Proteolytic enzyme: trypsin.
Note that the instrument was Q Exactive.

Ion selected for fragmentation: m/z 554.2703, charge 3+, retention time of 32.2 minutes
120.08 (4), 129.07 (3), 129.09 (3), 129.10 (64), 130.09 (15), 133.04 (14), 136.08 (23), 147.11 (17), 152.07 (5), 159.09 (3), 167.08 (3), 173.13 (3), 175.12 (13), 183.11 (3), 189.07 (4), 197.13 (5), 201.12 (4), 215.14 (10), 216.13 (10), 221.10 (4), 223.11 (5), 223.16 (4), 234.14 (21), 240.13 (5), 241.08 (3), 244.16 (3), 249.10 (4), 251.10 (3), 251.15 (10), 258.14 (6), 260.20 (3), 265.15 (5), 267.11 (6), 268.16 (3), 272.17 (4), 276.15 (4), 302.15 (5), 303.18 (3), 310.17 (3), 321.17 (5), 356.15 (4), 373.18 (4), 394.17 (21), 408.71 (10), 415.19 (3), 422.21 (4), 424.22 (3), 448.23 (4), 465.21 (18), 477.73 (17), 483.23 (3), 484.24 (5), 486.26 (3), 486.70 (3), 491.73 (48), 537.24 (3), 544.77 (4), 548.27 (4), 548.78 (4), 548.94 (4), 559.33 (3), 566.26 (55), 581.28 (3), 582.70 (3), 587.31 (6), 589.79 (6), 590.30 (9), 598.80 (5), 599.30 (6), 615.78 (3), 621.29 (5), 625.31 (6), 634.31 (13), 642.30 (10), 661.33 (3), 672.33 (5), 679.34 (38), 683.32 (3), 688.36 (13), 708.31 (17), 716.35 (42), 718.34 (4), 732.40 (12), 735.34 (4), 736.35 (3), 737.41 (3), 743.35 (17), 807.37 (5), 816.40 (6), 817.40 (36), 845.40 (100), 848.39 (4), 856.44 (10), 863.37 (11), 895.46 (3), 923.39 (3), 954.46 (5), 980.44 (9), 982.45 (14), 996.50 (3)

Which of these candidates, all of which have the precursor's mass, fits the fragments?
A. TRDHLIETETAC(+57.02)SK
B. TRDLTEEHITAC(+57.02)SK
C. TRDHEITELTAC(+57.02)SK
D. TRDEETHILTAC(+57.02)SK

Candidate B, TRDLTEEHITAC(+57.02)SK.

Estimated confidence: almost certain
Peak annotations: 129.10 (y1-H2O), 130.09 (y1-NH3), 133.04 (imm(C(cam))), 147.11 (y1), 197.13 (internal-LT-H2O), 215.14 (internal-LT), 216.13 (y2-H2O), 223.16 (internal-HI-CO), 234.14 (y2), 249.10 (internal-EH-H2O), 251.15 (internal-HI), 267.11 (internal-EH), 356.15 (b3-NH3), 373.18 (b3), 394.17 (y3), 408.71 (y7++), 465.21 (y4), 486.26 (b4), 491.73 (b8++), 548.27 (b9++), 566.26 (y5), 587.31 (b5), 589.79 (b10-H2O++), 598.80 (b10++), 599.30 (b10++ isotope), 625.31 (b11-H2O++), 634.31 (b11++), 661.33 (y6-H2O), 679.34 (y6), 688.36 (a6), 716.35 (b6), 816.40 (y7), 817.40 (a7), 845.40 (b7), 954.46 (a8), 982.45 (b8)